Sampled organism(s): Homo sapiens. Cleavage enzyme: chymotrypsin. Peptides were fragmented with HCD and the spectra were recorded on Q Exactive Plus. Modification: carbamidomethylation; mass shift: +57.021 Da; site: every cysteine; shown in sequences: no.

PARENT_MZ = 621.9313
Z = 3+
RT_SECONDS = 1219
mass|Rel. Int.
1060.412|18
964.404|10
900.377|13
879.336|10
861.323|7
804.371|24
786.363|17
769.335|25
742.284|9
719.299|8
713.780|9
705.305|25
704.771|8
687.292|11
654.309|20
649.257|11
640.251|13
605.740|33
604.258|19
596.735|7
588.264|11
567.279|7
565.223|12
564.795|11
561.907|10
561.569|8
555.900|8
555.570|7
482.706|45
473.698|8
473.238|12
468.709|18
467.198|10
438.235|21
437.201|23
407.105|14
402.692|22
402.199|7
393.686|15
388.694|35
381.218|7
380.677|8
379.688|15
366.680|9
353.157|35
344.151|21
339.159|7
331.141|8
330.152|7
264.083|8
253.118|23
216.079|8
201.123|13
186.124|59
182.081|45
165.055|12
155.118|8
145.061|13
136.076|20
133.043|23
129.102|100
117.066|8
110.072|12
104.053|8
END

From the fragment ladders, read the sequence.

Precursor m/z 621.9313, charge 3+, neutral mass 1862.772 Da.

y fragments, read from the C-terminus, starting with one water and one proton (19.018):
y1 182.081: +163.063 = Y
y2 253.118: +71.037 = A
y3 381.218: +128.100 = K
y4 438.235: +57.017 = G
y5 567.279: +129.044 = E
y6 654.309: +87.030 = S
y7 769.335: +115.026 = D
y8 900.377: +131.042 = M
y9 1060.412: +160.035 = C(+57.02)
Remaining mass between the last y ion and MH+: 803.37 = an unassigned stretch

b series read N-terminus first; origin at a proton (1.007):
b2 145.061: +144.054 = a gap, perhaps G + S
b 467.198: +322.137 = an unassigned stretch
b 604.258: +137.060 = H
b 705.305: +101.047 = T
b 804.371: +99.066 = V
b 964.404: +160.033 = C(+57.02)

From these steps alone: [144.054][322.137]HTVCMDSEGKAY.

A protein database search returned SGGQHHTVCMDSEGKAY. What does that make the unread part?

SG accounts for the 144.054 gap (calc. 144.053).
GQH accounts for the 322.137 gap (calc. 322.139).
Its calculated mass is 1862.768 Da, and the precursor gives 1862.772.

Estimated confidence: almost certain, 99%
Fragment annotation:
104.053 imm(M)
110.072 imm(H)
117.066 a2+
133.043 imm(C(cam))
136.076 imm(Y)
145.061 b2+
182.081 y1+
186.124 GK internal
201.123 TV internal
253.118 y2+
344.151 b7-H2O++
353.157 b7++
381.218 y3+
393.686 b8-H2O++
402.199 SEGK internal
402.692 b8++
407.105 CMD internal
438.235 y4+
467.198 b5+
473.698 b9-H2O++
482.706 b9++
567.279 y5+
596.735 b11-H2O++
604.258 b6+
605.740 b11++
640.251 b12-H2O++
649.257 b12++
654.309 y6+
687.292 b7-H2O+
704.771 b13-H2O++
705.305 b7+
713.780 b13++
742.284 b14++
769.335 y7+
786.363 b8-H2O+
804.371 b8+
900.377 y8+
964.404 b9+
1060.412 y9+